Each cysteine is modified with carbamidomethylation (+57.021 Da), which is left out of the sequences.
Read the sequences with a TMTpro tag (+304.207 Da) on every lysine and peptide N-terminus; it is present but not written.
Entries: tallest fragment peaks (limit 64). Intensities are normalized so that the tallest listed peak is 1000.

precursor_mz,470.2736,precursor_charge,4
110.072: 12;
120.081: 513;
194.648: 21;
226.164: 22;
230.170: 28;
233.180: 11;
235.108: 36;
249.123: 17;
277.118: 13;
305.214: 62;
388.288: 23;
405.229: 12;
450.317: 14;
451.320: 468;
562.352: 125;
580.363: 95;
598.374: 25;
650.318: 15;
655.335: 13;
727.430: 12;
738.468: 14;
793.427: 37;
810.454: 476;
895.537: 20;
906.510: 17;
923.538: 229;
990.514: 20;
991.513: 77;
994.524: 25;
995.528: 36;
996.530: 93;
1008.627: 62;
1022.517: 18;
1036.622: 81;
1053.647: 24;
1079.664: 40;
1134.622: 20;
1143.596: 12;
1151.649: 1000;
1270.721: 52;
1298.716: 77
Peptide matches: unknown

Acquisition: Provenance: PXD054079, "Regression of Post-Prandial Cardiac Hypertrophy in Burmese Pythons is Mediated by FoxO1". Species sampled: Python bivittatus. Sample conditions: material: heart ventricle tissue; mixed: pooled feeding timepoints (TMT multiplex). Proteins were proteolysed with trypsin. Measured on Q Exactive HF-X. Note that fragments of known charge are reported as if singly charged.